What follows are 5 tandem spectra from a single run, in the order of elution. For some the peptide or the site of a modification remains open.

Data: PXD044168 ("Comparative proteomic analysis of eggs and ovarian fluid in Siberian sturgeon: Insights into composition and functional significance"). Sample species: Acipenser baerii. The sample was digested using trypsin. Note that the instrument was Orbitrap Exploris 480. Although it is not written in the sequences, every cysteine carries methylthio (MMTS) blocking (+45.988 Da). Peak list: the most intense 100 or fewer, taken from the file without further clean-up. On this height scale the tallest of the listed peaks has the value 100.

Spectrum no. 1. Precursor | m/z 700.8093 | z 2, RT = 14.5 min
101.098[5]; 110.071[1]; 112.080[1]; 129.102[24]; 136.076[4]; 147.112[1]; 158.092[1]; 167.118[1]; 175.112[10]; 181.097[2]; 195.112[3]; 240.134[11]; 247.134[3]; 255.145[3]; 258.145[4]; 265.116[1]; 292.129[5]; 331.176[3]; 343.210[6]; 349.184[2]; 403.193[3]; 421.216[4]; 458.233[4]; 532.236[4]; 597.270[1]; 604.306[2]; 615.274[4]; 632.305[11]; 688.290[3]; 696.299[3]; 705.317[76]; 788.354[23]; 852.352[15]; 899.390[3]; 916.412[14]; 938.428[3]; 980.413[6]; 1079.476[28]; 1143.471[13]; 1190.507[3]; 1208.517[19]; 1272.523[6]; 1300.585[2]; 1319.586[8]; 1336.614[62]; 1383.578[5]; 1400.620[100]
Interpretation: KEYQM[Oxidation]PGGCVAR, strong, 90%
Fragment matches: y7 = 705.317; y8 = 852.352; y9 = 980.413; y10 = 1143.471; y11 = 1272.523; b2 = 258.145; b5 = 696.299; y1-NH3 = 158.092; y7-NH3 = 688.290; y8-CH4SO = 788.354; y9-CH4SO = 916.412; y10-CH4SO = 1079.476; y11-CH4SO = 1208.517; b2-H2O = 240.134; b3-H2O = 403.193; b4-NH3 = 532.236; b5-CH4SO = 632.305; p = 1400.620; immonium Y = 136.076

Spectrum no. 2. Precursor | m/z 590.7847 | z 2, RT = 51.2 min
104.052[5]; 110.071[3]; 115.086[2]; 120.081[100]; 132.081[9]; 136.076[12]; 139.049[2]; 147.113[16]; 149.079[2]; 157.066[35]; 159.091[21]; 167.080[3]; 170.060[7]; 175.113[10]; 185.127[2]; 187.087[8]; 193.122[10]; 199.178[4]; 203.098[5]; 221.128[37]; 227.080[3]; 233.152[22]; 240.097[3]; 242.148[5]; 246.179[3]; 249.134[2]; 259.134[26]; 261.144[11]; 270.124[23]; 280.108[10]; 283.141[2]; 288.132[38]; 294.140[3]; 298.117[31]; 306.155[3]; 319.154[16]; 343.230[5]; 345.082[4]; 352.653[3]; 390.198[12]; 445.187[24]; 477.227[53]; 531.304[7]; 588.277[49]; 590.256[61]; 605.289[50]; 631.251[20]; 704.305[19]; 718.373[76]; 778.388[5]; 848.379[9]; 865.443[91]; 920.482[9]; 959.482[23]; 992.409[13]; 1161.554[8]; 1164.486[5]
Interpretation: EWFLQSAGDK, very strong, 98%
Fragment matches: y1 = 147.113; y4 = 390.198; y5 = 477.227; y6 = 605.289; y7 = 718.373; y8 = 865.443; y6-H2O 2+ = 294.140; b2-H2O = 298.117; b3-H2O = 445.187; a2 = 288.132; int. LQ = 242.148; immonium F = 120.081; immonium W = 159.091

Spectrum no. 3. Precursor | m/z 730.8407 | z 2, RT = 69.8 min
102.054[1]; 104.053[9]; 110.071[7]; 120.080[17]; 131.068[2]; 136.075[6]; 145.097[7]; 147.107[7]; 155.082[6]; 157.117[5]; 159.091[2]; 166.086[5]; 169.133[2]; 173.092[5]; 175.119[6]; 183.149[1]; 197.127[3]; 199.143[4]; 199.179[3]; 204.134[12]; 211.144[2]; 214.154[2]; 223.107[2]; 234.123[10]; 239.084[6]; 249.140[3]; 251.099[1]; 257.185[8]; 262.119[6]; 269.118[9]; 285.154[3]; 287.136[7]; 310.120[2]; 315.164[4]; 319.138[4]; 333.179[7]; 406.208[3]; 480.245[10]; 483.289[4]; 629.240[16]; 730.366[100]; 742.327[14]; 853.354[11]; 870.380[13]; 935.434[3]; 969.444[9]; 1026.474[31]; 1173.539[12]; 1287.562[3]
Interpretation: unidentified
Several fragments fit a peptide of similar m/z: ATNFGVQLCFEGK, 2+, precursor 730.34. Ions: b2 = 173.092; y2 = 204.134; b3 = 287.136; y3 = 333.179; y4 = 480.245; y5 = 629.240; y6 = 742.327; y7 = 870.380; y9 = 1026.474; y10 = 1173.539

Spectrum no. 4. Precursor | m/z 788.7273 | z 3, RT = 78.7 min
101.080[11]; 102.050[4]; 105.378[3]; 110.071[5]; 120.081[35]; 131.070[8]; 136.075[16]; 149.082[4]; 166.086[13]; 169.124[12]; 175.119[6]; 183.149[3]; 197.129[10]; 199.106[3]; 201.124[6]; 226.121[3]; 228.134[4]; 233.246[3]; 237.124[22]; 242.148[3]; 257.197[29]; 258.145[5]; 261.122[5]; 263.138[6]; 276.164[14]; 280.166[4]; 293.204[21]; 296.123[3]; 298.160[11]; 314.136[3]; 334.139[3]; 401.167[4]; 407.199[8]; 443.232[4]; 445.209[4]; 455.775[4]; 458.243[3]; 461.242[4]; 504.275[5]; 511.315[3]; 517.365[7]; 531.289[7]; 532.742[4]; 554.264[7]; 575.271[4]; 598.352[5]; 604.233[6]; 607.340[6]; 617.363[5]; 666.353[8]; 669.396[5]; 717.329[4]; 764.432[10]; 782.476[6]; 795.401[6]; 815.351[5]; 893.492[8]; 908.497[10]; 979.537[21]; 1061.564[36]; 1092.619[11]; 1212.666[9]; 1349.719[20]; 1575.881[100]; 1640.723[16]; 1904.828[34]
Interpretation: VSGPGLTEGQTFEPAEFIIDTR, strong, 90%
Fragment matches: y1 = 175.119; y2 = 276.164; y4 = 504.275; y5 = 617.363; y6 = 764.432; y9 = 1061.564; y9 2+ = 531.289; b3-H2O = 226.121; immonium F = 120.081

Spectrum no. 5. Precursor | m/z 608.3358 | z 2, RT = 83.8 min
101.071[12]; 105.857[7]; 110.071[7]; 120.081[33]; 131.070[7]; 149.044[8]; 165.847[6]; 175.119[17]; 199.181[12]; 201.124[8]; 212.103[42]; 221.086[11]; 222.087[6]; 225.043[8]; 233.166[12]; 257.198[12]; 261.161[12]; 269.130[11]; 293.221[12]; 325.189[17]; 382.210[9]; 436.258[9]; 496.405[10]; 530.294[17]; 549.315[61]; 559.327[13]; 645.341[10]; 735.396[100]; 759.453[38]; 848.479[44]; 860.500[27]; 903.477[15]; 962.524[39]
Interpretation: VGPNLWGLFGR, very strong, 98%
Fragment matches: y1 = 175.119; y5 = 549.315; y6 = 735.396; y7 = 848.479; y8 = 962.524; y9 2+ = 530.294; int. PN = 212.103; int. LF-CO = 233.166; int. LF = 261.161; int. PNL = 325.189; int. GPNL = 382.210; immonium F = 120.081